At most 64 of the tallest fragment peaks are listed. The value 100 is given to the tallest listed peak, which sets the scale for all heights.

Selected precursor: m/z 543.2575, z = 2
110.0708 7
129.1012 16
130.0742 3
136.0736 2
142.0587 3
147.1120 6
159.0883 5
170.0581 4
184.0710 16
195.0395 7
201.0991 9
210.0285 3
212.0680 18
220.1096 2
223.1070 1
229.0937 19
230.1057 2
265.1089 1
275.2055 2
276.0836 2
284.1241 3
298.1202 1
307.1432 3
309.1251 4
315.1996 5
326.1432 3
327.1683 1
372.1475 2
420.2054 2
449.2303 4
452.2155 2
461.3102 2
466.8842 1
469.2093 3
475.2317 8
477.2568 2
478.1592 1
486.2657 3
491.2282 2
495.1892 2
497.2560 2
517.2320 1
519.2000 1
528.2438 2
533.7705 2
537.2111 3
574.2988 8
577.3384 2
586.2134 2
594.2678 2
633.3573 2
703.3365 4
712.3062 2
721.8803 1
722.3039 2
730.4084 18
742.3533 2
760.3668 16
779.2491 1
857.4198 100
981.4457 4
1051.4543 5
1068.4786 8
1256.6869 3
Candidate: NNPGEVC(cam)PAK
Confidence: secure, 99%
PTMs: carbamidomethylation on C7 | Formula: C44H72N14O16S | Calculated mass: 1084.4971 Da | Error: +3.0 ppm | Backbone bonds with an ion: 7 of 9 | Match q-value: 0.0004 | Protein match: Alkyl hydroperoxide reductase C (ahpC, A0A0G3E4I3) | Location: 160-169 | Taxon: Bacillus thuringiensis | Observed mass: 1084.500 Da
Assignments:
110.0708 7 unassigned
129.1012 16 y1-18
130.0742 3 unassigned
136.0736 2 unassigned
142.0587 3 unassigned
147.1120 6 y1
159.0883 5 unassigned
170.0581 4 unassigned
184.0710 16 unassigned
195.0395 7 unassigned
201.0991 9 a2
210.0285 3 unassigned
212.0680 18 b2-17
220.1096 2 unassigned
223.1070 1 unassigned
229.0937 19 b2
230.1057 2 unassigned
265.1089 1 unassigned
275.2055 2 unassigned
276.0836 2 unassigned
284.1241 3 int. PGE
298.1202 1 unassigned
307.1432 3 unassigned
309.1251 4 b3-17
315.1996 5 y3
326.1432 3 b3
327.1683 1 unassigned
372.1475 2 unassigned
420.2054 2 y8-18^2+
449.2303 4 unassigned
452.2155 2 unassigned
461.3102 2 unassigned
466.8842 1 unassigned
469.2093 3 unassigned
475.2317 8 y4
477.2568 2 unassigned
478.1592 1 unassigned
486.2657 3 unassigned
491.2282 2 unassigned
495.1892 2 b5-17
497.2560 2 unassigned
517.2320 1 unassigned
519.2000 1 unassigned
528.2438 2 unassigned
533.7705 2 unassigned
537.2111 3 unassigned
574.2988 8 y5
577.3384 2 unassigned
586.2134 2 unassigned
594.2678 2 unassigned
633.3573 2 unassigned
703.3365 4 y6
712.3062 2 unassigned
721.8803 1 unassigned
722.3039 2 unassigned
730.4084 18 unassigned
742.3533 2 y7-18
760.3668 16 y7
779.2491 1 unassigned
857.4198 100 y8
981.4457 4 unassigned
1051.4543 5 unassigned
1068.4786 8 unassigned
1256.6869 3 unassigned

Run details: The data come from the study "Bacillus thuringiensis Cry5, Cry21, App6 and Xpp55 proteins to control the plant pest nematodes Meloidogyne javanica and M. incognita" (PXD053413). Derived from Bacillus thuringiensis. Digestion protease: trypsin. Source instrument: TripleTOF 6600.